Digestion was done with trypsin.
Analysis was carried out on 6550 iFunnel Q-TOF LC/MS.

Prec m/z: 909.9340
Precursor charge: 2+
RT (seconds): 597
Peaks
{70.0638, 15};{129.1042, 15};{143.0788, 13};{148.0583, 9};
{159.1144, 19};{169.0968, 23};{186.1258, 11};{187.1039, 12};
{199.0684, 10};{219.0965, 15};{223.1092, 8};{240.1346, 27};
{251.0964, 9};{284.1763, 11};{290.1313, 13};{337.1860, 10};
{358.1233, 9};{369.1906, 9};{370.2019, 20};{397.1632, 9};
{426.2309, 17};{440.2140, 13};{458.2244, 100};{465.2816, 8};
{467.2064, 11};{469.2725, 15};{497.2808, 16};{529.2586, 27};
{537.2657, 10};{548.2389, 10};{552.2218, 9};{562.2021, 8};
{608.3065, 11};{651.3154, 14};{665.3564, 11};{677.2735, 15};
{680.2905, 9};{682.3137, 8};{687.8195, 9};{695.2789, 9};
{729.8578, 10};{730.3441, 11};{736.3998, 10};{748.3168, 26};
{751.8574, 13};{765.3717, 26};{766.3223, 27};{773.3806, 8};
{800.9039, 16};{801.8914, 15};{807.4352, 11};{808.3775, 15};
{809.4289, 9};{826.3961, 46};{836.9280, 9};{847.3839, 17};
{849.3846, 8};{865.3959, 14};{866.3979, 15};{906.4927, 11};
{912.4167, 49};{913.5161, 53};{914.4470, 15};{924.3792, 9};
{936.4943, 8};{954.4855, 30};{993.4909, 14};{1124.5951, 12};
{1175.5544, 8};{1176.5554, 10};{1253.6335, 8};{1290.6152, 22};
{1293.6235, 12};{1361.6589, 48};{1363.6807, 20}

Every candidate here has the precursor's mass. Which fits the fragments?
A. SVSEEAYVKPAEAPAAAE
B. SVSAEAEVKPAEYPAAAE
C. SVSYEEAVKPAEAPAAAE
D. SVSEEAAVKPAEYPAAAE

Candidate C. Match counts for b and y ions: 16 for A, 9 for B, 19 for C and 9 for D.

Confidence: 99%
Annotation:
* 148.0583 = y1 +E
* 219.0965 = y2 +A
* 290.1313 = y3 +A
* 458.2244 = y5 +PA
* 529.2586 = y6 +A
* 826.3961 = y9 +PAE
* 954.4855 = y10 +K
* 1124.5951 = y12 +AV
* 1253.6335 = y13 +E
* 773.3806 = y15++ +YE
* 695.2789 = b6
* 766.3223 = b7 +A
* 865.3959 = b8 +V
* 993.4909 = b9 +K
* 1290.6152 = b12 +PAE
* 1361.6589 = b13 +A
* 729.8578 = b14++ +P
* 765.3717 = b15++ +A
* 800.9039 = b16++ +A
* 440.2140 = y5-H2O
* 808.3775 = y9-H2O
* 936.4943 = y10-H2O
* 169.0968 = b2-H2O
* 548.2389 = b5-H2O
* 677.2735 = b6-H2O
* 748.3168 = b7-H2O
* 847.3839 = b8-H2O
* 537.2657 = b10-NH3++
* 159.1144 = a2
* 240.1346 = internal-APA
* 426.2309 = internal-KPAE
* 70.0638 = immonium P
* 866.3979 = b8 M+1